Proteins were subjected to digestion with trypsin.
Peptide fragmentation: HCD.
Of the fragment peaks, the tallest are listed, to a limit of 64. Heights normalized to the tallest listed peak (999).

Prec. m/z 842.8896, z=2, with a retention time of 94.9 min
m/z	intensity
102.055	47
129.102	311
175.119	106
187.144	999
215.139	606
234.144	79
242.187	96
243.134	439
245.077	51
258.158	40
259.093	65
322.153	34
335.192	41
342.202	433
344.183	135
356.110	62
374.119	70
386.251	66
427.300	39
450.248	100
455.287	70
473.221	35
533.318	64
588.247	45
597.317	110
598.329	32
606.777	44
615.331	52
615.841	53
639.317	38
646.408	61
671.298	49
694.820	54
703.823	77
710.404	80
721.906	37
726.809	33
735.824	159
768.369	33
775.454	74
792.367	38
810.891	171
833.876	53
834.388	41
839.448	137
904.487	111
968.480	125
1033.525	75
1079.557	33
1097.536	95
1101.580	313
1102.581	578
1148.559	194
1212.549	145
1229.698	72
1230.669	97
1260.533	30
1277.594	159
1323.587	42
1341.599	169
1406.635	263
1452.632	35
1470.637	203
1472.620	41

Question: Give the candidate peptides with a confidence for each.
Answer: {"TLEEDEEELFKM[+15.9949]R": "almost certain"}

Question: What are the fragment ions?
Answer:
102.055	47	imm E
129.102	311	unknown
175.119	106	y1
187.144	999	a2
215.139	606	b2
234.144	79	unknown
242.187	96	unknown
243.134	439	unknown
245.077	51	ED internal
258.158	40	y2-CH4SO
259.093	65	EE internal
322.153	34	y2
335.192	41	unknown
342.202	433	unknown
344.183	135	b3
356.110	62	EED-H2O internal
374.119	70	EED internal
386.251	66	y3-CH4SO
427.300	39	unknown
450.248	100	y3
455.287	70	unknown
473.221	35	b4
533.318	64	y4-CH4SO
588.247	45	b5
597.317	110	y4
598.329	32	unknown
606.777	44	y9++
615.331	52	unknown
615.841	53	unknown
639.317	38	unknown
646.408	61	unknown
671.298	49	y10++
694.820	54	unknown
703.823	77	y11-CH4SO++
710.404	80	y5
721.906	37	unknown
726.809	33	y11-H2O++
735.824	159	y11++
768.369	33	unknown
775.454	74	unknown
792.367	38	y12++
810.891	171	parent-CH4SO++
833.876	53	parent-H2O++
834.388	41	parent-NH3++
839.448	137	y6
904.487	111	y7-CH4SO
968.480	125	y7
1033.525	75	y8-CH4SO
1079.557	33	unknown
1097.536	95	y8
1101.580	313	unknown
1102.581	578	unknown
1148.559	194	y9-CH4SO
1212.549	145	y9
1229.698	72	unknown
1230.669	97	unknown
1260.533	30	unknown
1277.594	159	y10-CH4SO
1323.587	42	y10-H2O
1341.599	169	y10
1406.635	263	y11-CH4SO
1452.632	35	y11-H2O
1470.637	203	y11
1472.620	41	unknown
Probably co-isolated: IEVIKPGDLGVDLTSK (2+, m/z 842.48): y2 234.144, b2 243.134, y3 335.192, b3 342.202, b4 455.287, y11 1101.580